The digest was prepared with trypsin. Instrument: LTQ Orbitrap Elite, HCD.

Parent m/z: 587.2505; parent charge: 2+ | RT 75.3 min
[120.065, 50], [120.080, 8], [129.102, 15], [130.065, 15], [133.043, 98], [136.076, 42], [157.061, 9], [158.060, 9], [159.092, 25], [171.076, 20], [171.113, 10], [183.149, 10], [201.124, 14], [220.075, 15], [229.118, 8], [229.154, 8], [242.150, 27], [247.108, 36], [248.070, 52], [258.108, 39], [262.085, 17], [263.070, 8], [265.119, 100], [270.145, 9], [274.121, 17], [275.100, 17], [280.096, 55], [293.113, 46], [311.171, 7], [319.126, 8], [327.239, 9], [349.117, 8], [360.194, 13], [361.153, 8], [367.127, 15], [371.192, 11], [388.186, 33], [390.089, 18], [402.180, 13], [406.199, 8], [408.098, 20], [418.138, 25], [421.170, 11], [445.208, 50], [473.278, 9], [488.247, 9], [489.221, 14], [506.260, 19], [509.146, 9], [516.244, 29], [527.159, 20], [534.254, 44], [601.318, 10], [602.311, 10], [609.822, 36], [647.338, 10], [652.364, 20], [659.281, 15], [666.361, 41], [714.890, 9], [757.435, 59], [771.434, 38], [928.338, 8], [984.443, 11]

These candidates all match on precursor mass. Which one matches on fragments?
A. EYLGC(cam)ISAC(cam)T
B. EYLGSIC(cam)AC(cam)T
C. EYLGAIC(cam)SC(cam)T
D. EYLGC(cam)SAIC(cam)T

Option: C; peptide: EYLGAIC(cam)SC(cam)T.

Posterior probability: 99%
Fragment assignments:
120.07 y1
133.04 C(cam) immonium
136.08 Y immonium
242.15 int LGA
262.09 y2-H2O
265.12 a2
275.10 b2-H2O
280.10 y2
293.11 b2
349.12 y3-H2O
361.15 int IC(cam)S
367.13 y3
388.19 b3-H2O
390.09 int C(cam)SC(cam)-H2O
402.18 int GAIC(cam)
406.20 b3
408.10 int C(cam)SC(cam)
445.21 b4-H2O
506.26 a5
509.15 y4-H2O
516.24 b5-H2O
527.16 y4
534.25 b5
647.34 b6